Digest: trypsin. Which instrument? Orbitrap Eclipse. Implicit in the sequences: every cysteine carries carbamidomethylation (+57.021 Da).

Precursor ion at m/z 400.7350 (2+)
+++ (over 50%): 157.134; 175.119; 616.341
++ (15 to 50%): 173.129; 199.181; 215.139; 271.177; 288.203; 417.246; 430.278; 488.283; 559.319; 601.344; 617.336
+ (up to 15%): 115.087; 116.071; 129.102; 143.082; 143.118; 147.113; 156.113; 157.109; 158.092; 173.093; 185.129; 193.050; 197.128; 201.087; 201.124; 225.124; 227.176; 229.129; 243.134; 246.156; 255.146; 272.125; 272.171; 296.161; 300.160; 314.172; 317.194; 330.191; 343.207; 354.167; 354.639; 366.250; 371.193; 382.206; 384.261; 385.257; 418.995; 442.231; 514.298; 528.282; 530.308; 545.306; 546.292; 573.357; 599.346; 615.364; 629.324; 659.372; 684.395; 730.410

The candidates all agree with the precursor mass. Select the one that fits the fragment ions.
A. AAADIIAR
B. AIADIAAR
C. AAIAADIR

The answer is B.

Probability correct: 99%
Annotation: 175.119 [y1], 157.134 [a2], 616.341 [y6], 430.278 [y4], 158.092 [y1-NH3], 545.306 [y5], 185.129 [b2], 115.087 [int(AA-CO)], 300.160 [y6-NH3++], 229.129 [y2-NH3], 317.194 [y3], 371.193 [b4], 143.082 [int(AA)], 246.156 [y2], 528.282 [y5-NH3], 157.109 [y1-H2O]